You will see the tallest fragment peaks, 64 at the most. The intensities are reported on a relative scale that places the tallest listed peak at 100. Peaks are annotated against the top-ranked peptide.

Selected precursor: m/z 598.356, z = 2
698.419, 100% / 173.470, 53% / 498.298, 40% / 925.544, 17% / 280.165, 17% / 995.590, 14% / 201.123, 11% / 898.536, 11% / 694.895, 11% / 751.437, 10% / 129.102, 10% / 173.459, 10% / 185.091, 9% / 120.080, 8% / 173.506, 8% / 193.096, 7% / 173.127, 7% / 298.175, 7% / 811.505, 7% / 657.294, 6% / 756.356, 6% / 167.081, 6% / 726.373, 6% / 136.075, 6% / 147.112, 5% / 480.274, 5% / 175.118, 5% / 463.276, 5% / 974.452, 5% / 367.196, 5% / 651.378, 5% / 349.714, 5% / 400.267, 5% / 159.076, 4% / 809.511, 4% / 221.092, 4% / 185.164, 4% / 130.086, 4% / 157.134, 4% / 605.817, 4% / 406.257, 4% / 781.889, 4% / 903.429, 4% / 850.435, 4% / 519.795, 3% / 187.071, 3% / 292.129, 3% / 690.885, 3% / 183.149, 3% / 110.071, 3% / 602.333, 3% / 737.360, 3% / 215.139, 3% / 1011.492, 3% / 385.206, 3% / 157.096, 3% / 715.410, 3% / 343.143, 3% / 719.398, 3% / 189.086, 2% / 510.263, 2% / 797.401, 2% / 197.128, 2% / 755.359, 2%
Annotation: y1 +R = 175.118; y6 = 698.419; y6^2 = 349.714; y7 +I = 811.505; y7^2 = 406.257; y8 +S = 898.536; y9 +P = 995.590; b2 +LS = 201.123; b3 +P = 298.175; b4 +S = 385.206; b5 +I = 498.298; b3-H2O = 280.165; b4-H2O = 367.196; a2 = 173.127; int SP-CO = 157.096; int SP-H2O = 167.081; int SP = 185.091
Proposed sequence: LSPSIPLEALR
Match confidence: 99%
Alternative assignments: none
Modifications: none; Molecular formula: C54H94N14O16; Intensity explained: 48%; Bonds covered: 5 of 10; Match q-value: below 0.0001; Observed mass: 1194.697 Da

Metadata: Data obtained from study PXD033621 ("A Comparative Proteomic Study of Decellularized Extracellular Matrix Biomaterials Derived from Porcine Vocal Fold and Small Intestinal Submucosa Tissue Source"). In terms of species, the sample is from Sus scrofa. Sample details: material: vocal fold; treatment: native (not decellularized). Enzyme used for proteolysis: trypsin. The instrument in this experiment was Orbitrap Fusion.